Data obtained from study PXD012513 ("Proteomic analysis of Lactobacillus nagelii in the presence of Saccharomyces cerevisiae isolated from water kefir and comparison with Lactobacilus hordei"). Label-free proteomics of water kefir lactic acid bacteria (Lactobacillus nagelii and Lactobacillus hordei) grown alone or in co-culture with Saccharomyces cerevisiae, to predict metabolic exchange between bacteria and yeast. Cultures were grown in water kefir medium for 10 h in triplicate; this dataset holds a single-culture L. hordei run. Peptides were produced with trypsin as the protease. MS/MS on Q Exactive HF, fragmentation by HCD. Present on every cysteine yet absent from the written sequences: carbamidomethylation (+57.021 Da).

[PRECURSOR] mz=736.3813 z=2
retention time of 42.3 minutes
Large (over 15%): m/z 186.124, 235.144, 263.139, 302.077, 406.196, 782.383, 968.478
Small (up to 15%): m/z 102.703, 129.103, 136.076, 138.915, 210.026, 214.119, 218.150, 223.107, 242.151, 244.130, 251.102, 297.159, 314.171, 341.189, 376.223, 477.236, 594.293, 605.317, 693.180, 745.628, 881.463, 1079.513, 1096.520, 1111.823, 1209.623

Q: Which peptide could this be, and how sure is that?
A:
1) YVIQSVPTNEHGK, probability 99%

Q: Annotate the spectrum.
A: y7 (782.383) | b2 (263.139) | y9 (968.478) | a2 (235.144) | y2-H2O (186.124) | imm(Y) (136.076) | b3 (376.223) | internal-IQ (242.151) | y1-H2O (129.103) | y11^2 (605.317) | y3 (341.189) | y10-NH3 (1079.513) | y11 (1209.623)

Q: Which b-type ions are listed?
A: b2 and b3.